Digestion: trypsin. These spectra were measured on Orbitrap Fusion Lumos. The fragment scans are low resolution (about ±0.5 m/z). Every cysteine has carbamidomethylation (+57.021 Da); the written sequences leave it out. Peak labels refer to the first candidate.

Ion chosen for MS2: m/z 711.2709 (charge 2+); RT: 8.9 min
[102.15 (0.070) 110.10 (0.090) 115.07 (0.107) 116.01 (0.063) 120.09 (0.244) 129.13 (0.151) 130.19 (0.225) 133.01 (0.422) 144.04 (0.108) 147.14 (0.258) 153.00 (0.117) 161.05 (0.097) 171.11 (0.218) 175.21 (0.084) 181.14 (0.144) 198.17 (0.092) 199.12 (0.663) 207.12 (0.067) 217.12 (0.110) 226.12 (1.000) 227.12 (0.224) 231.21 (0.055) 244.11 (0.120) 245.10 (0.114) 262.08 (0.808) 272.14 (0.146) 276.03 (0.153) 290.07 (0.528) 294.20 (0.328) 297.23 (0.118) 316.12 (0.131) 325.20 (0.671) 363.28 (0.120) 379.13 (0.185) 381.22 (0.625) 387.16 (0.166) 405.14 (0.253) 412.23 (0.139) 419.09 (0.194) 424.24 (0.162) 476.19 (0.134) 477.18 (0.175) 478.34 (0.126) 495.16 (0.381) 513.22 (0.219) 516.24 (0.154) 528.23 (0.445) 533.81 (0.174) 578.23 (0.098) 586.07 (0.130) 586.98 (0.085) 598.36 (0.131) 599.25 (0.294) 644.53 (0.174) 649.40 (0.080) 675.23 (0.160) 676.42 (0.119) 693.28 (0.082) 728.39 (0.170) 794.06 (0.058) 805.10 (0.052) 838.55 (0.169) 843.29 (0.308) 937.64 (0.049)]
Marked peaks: [(147.14, "y1"), (294.20, "y2"), (381.22, "y3"), (528.23, "y4"), (599.25, "y5"), (728.39, "y6"), (843.29, "y7"), (290.07, "b2"), (419.09, "b3"), (129.13, "y1-H2O"), (272.14, "b2-H2O"), (805.10, "b6-H2O"), (133.01, "a1"), (262.08, "a2"), (120.09, "imm(F)")]
Hits:
1. CEECDEAFSFK | confident, 99%
Modifications: only the fixed ones | Elemental formula: C59H84N14O23S2 | Calculated monoisotopic mass: 1420.5275 Da | Explained intensity: 37% | Measured neutral mass: 1420.527 Da | Residues the ladder does not order: C1-E2